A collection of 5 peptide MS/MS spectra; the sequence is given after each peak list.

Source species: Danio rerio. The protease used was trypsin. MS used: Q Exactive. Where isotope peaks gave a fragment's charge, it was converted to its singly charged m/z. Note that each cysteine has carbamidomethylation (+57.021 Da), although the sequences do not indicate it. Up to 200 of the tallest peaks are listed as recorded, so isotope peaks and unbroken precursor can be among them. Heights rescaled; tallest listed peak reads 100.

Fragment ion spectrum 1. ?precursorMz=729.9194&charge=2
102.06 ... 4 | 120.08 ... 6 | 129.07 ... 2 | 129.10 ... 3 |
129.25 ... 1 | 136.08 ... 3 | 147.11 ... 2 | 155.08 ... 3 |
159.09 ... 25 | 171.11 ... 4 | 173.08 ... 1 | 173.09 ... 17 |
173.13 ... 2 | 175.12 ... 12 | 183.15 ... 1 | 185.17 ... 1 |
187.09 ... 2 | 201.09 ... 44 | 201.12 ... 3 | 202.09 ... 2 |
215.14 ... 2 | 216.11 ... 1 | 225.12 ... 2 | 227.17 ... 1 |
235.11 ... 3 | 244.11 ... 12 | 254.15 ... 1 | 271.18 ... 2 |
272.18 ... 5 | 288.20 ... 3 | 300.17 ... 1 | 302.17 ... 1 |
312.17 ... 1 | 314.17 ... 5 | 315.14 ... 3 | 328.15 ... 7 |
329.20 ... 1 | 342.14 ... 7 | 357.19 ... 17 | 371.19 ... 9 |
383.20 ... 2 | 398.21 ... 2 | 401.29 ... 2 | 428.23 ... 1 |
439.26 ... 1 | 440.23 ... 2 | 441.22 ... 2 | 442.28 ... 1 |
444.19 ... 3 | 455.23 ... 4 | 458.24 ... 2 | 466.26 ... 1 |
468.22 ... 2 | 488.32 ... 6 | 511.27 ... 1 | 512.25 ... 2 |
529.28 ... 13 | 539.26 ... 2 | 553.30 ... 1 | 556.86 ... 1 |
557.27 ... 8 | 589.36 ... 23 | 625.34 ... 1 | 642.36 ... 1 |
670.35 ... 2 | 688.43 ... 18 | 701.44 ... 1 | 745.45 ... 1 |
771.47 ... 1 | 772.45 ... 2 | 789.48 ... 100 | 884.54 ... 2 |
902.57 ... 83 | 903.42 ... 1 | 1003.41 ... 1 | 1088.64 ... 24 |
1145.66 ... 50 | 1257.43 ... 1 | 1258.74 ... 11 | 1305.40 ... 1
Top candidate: AELGWITVTSILR
How sure: almost certain
Competing matches: nothing close
Mods: none; Calculated mass: 1457.8242 Da; Intensity explained: 86%; Organism: Danio rerio; Precursor neutral mass: 1457.824 Da
Peak labels:
  102.06 imm(E)
  159.09 imm(W)
  171.11 int LG
  173.09 a2
  173.13 int TV-28
  175.12 y1
  201.09 b2
  201.12 int TV
  202.09 b2 isotope
  215.14 int IT
  216.11 int GW-28
  227.17 int IL
  244.11 int GW
  271.18 y2-17
  272.18 int WI-28
  288.20 y2
  300.17 int WI
  302.17 int TVT
  314.17 b3
  357.19 int LGW
  371.19 b4
  401.29 y3
  458.24 int GWIT
  488.32 y4
  529.28 a5
  539.26 b5-18
  557.27 b5
  589.36 y5
  642.36 a6
  670.35 b6
  688.43 y6
  771.47 y7-18
  772.45 y7-17
  789.48 y7
  902.57 y8
  1088.64 y9
  1145.66 y10
  1258.74 y11

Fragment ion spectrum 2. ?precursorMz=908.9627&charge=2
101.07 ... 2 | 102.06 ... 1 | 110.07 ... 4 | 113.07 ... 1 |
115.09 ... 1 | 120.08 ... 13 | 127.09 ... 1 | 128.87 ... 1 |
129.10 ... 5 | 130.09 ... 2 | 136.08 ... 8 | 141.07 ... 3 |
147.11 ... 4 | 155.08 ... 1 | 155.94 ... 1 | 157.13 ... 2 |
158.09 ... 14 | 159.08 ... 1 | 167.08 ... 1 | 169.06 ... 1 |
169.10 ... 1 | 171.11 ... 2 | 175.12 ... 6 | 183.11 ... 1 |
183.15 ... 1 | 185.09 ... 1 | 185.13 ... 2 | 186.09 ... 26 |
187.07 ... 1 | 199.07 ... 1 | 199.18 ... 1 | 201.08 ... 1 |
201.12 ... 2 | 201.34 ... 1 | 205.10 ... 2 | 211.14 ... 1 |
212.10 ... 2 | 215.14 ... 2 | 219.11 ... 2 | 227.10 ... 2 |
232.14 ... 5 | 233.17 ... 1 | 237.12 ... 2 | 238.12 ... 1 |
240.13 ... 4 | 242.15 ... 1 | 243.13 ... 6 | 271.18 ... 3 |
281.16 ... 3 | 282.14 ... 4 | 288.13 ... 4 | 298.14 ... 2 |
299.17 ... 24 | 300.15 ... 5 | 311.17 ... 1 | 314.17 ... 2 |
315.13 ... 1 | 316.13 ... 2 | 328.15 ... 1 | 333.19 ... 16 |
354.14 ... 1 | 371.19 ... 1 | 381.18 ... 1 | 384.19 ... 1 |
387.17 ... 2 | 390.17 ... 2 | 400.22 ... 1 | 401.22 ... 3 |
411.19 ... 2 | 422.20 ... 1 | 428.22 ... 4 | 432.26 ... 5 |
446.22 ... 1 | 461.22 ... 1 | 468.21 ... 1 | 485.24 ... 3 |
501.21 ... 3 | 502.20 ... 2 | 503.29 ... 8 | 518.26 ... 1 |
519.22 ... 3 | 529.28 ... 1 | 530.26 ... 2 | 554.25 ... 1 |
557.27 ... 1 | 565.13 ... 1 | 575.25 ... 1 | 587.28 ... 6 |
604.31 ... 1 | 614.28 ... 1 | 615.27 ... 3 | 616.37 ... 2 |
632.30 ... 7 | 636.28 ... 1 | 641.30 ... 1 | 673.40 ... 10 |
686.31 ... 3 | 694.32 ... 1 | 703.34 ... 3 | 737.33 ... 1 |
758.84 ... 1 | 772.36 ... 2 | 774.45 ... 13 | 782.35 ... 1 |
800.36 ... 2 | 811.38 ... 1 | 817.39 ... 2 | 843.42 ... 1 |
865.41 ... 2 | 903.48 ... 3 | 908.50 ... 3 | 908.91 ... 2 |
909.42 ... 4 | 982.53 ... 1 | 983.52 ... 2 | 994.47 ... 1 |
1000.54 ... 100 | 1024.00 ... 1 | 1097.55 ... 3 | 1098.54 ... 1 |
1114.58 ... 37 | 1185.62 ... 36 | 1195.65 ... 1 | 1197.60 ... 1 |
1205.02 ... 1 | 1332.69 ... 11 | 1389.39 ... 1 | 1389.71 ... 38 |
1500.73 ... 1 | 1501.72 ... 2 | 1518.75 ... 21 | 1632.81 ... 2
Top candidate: NALEGFANPETGLAVTGR
How sure: almost certain
Competing matches: nothing close
Mods: none; Calculated mass: 1815.9115 Da; Intensity explained: 80%; Organism: Danio rerio; Precursor neutral mass: 1815.911 Da
Peak labels:
  102.06 imm(E)
  120.08 imm(F)
  141.07 int TG-18
  157.13 int AL-28
  158.09 a2
  159.08 int TG
  169.06 b2-17
  171.11 int GL
  175.12 y1
  183.11 int VT-18
  185.13 int AL
  186.09 b2
  187.07 int EG
  201.12 int VT
  205.10 int GF
  212.10 int NP
  215.14 int LE-28
  219.11 int FA
  227.10 int PE
  232.14 y2
  242.15 int GLA
  243.13 int LE
  271.18 a3
  281.16 b3-18
  282.14 b3-17
  299.17 b3
  300.15 int LEG
  314.17 int ALE
  328.15 int PET
  333.19 y3
  371.19 int ALEG
  390.17 int GFAN
  411.19 b4-17
  428.22 b4
  432.26 y4
  468.21 b5-17
  485.24 b5
  503.29 y5
  604.31 a6
  615.27 b6-17
  616.37 y6
  632.30 b6
  673.40 y7
  686.31 b7-17
  703.34 b7
  774.45 y8
  800.36 b8-17
  817.39 b8
  843.42 y17-17^2+
  982.53 y10-18
  983.52 y10-17
  1000.54 y10
  1097.55 y11-17
  1114.58 y11
  1185.62 y12
  1332.69 y13
  1389.71 y14
  1500.73 y15-18
  1501.72 y15-17
  1518.75 y15

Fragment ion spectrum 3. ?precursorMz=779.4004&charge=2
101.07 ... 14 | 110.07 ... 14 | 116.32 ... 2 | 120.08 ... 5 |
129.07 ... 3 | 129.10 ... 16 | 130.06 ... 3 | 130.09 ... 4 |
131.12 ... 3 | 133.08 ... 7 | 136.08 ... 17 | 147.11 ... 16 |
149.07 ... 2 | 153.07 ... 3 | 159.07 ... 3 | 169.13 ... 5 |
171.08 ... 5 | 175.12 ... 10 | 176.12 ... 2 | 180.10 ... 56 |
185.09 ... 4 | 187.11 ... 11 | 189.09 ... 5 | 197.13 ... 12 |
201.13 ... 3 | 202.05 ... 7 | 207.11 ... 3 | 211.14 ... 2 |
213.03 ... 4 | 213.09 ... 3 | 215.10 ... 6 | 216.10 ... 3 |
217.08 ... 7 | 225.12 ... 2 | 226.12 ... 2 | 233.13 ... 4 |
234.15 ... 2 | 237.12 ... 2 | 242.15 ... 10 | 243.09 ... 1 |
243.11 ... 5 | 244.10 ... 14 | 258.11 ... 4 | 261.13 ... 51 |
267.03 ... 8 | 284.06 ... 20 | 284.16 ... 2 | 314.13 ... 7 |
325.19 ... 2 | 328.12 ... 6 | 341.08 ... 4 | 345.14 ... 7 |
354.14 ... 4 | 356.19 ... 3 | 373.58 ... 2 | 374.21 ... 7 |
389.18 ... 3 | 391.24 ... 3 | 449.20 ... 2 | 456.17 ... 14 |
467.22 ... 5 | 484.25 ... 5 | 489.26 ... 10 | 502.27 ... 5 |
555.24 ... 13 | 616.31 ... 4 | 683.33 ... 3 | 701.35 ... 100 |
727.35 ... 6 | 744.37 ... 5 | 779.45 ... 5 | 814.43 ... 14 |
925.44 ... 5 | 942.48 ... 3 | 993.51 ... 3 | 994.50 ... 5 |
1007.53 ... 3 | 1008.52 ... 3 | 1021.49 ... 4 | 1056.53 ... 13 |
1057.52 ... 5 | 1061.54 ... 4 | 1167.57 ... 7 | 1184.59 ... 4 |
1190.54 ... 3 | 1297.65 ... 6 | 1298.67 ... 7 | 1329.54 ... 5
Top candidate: LM[Oxidation]IQNQIPDDQVK
How sure: almost certain
Competing matches: nothing close
Mods: oxidation on M2; Calculated mass: 1556.7868 Da; Intensity explained: 48%; Organism: Danio rerio; Precursor neutral mass: 1556.786 Da
Peak labels:
  101.07 imm(Q)
  129.10 y1-18
  130.09 y1-17
  147.11 y1
  197.13 b2-64
  233.13 a2
  261.13 b2
  328.12 int PDD
  356.19 int IQN
  374.21 b3
  389.18 int M[Oxidation]IQ
  456.17 int PDDQ
  484.25 b4-18
  489.26 y4
  502.27 b4
  616.31 b5
  683.33 y6-18
  701.35 y6
  727.35 b6-17
  744.37 b6
  814.43 y7
  925.44 y8-17
  942.48 y8
  1056.53 y9
  1167.57 y10-17
  1184.59 y10
  1297.65 y11

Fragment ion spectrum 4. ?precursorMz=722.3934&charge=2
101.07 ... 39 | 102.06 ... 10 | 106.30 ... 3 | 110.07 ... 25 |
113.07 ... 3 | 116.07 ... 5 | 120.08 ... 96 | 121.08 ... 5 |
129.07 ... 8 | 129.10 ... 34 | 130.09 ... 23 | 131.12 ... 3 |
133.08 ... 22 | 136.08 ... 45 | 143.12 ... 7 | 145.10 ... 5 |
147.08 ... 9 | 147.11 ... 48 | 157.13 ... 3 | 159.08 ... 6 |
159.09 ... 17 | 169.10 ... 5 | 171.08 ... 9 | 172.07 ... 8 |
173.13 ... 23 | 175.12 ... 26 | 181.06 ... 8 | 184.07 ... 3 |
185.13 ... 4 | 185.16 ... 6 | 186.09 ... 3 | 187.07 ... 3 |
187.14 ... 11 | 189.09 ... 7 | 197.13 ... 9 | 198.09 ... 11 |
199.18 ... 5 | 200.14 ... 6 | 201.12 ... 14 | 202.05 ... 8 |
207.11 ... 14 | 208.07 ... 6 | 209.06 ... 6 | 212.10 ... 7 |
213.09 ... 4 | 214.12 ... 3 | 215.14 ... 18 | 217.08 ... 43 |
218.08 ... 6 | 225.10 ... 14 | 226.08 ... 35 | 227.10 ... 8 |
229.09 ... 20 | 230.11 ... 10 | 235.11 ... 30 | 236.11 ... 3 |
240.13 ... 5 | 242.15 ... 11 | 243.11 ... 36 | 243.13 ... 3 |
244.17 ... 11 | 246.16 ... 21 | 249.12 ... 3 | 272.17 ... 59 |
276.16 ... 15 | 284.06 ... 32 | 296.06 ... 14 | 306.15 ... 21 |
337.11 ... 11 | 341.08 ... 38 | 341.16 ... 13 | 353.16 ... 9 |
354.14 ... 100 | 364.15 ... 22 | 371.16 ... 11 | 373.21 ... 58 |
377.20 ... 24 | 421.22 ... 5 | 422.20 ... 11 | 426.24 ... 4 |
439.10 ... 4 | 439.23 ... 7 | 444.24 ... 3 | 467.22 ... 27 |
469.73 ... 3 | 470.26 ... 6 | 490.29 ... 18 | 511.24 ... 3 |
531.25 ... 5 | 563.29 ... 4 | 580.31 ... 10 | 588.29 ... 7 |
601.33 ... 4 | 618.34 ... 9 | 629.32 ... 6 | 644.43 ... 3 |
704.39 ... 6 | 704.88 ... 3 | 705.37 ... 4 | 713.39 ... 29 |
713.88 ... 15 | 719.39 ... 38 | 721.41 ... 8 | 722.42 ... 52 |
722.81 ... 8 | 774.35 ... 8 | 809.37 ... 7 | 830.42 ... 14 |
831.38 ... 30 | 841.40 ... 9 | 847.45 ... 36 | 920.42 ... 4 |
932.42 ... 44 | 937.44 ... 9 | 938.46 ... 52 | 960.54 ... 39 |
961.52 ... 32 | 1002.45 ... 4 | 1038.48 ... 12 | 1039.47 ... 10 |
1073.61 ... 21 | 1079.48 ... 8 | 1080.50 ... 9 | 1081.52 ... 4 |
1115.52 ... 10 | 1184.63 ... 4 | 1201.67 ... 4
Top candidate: QNQLLQTQLTEK
How sure: almost certain
Competing matches: nothing close
Mods: none; Calculated mass: 1442.7729 Da; Intensity explained: 33%; Organism: Danio rerio; Precursor neutral mass: 1442.772 Da
Peak labels:
  101.07 a1
  102.06 imm(E)
  129.10 y1-18
  130.09 y1-17
  147.11 y1
  225.10 b2-18
  226.08 b2-17
  243.11 b2
  276.16 y2
  353.16 b3-18
  354.14 b3-17
  371.16 b3
  377.20 y3
  444.24 int TQLT
  467.22 b4-17
  490.29 y4
  580.31 b5-17
  601.33 y5-17
  618.34 y5
  713.39 p-18^2+
  719.39 y6
  830.42 y7-17
  847.45 y7
  960.54 y8
  1073.61 y9
  1184.63 y10-17
  1201.67 y10

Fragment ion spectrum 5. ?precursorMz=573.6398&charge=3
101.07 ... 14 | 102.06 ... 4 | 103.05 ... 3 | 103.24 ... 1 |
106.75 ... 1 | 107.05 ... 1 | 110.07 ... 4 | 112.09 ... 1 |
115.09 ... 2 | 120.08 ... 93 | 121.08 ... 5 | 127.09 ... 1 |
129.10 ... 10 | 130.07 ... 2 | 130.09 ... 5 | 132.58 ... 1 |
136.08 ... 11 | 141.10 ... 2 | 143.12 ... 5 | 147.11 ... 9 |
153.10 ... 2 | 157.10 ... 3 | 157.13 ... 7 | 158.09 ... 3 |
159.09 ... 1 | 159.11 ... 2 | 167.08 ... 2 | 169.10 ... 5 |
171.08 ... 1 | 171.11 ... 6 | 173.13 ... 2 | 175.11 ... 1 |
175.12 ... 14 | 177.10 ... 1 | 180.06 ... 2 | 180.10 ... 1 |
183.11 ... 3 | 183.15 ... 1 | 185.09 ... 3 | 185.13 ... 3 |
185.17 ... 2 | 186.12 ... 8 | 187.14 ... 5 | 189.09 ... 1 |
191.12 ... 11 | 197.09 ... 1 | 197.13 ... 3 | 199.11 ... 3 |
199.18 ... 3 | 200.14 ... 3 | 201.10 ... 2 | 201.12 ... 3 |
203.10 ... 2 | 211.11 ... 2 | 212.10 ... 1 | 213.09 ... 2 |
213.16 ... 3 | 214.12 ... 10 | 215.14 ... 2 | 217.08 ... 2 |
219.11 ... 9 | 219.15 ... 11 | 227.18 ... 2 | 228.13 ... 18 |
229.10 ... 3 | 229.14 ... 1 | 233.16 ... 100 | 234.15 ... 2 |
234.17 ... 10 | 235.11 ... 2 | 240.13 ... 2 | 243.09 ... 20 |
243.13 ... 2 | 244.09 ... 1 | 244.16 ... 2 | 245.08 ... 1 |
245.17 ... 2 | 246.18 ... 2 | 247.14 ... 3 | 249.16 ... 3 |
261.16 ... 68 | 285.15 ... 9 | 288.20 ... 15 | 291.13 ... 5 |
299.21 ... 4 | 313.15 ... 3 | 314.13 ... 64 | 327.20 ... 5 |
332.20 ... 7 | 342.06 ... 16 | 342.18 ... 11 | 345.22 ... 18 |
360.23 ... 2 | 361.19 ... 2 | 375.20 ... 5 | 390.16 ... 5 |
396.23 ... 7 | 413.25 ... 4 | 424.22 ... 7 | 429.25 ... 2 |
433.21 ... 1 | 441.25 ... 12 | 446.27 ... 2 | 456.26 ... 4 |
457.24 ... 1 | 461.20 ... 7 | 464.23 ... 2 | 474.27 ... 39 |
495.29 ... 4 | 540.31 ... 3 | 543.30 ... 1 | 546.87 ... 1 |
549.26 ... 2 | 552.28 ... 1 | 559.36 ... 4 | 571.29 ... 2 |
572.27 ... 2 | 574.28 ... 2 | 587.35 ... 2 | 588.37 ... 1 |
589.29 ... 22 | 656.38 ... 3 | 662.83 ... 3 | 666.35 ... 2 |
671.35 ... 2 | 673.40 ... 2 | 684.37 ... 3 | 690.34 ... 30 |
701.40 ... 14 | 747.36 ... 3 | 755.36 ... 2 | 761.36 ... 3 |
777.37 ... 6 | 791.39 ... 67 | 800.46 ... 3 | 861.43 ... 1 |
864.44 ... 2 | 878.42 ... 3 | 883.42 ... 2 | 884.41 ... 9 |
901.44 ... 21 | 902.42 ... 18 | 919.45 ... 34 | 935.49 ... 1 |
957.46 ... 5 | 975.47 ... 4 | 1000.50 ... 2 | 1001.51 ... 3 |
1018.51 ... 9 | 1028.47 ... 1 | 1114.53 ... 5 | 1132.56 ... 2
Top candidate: LFVGGLNVQTTDEGLR
How sure: almost certain
Competing matches: nothing close
Mods: none; Calculated mass: 1717.8999 Da; Intensity explained: 65%; Organism: Danio rerio; Precursor neutral mass: 1717.898 Da
Peak labels:
  101.07 imm(Q)
  102.06 imm(E)
  112.09 imm(R-17)
  120.08 imm(F)
  121.08 imm(F) isotope
  129.10 int VG-28
  143.12 int GL-28
  157.10 int VG
  158.09 y1-17
  171.11 int GL
  175.11 int TT-28
  175.12 y1
  185.09 int TT-18
  186.12 int NV-28
  189.09 int TD-28
  200.14 int LN-28
  203.10 int TT
  214.12 int NV
  217.08 int TD
  219.15 int FV-28
  228.13 int LN
  229.14 int LN isotope
  233.16 a2
  234.17 a2 isotope
  245.08 int DE
  247.14 int FV
  261.16 b2
  285.15 int GLN
  288.20 y2
  327.20 int LNV
  342.18 int NVQ
  345.22 y3
  360.23 b3
  361.19 int FVGG
  446.27 a5
  456.26 b5-18
  457.24 y4-17
  474.27 b5
  559.36 a6
  571.29 y5-18
  587.35 b6
  589.29 y5
  673.40 a7
  684.37 b7-17
  690.34 y6
  701.40 b7
  791.39 y7
  800.46 b8
  901.44 y8-18
  902.42 y8-17
  919.45 y8
  1000.50 y9-18
  1018.51 y9
  1132.56 y10